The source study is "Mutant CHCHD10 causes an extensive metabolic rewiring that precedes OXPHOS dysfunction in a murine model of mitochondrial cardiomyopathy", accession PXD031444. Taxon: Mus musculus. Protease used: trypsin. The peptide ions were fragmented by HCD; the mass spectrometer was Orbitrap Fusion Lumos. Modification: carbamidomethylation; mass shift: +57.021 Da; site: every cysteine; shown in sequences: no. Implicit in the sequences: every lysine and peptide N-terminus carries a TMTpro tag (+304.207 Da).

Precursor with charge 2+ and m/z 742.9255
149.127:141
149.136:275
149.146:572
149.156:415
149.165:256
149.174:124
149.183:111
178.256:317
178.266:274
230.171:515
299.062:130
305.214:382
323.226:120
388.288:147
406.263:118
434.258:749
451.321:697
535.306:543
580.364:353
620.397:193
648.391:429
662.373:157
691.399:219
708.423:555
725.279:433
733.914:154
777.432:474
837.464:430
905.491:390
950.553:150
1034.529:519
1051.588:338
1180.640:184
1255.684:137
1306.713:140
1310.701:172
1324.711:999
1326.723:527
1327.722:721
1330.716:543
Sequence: ETIEQEK (near certain)
Chemical formula: C52[13C]14H111N11[15N]4O22; Monoisotopic mass: 1483.8379 Da; Explained intensity: 46%; Bonds covered: 6 of 6; Observed mass: 1483.836 Da; Residues the ladder does not order: none
Fragment assignments: 305.214 -> tag ion, 406.263 -> a1, 434.258 -> b1, 451.321 -> y1, 535.306 -> b2, 580.364 -> y2, 620.397 -> a3, 648.391 -> b3, 691.399 -> y3-NH3, 708.423 -> y3, 777.432 -> b4, 837.464 -> y4, 905.491 -> b5, 950.553 -> y5, 1034.529 -> b6, 1051.588 -> y6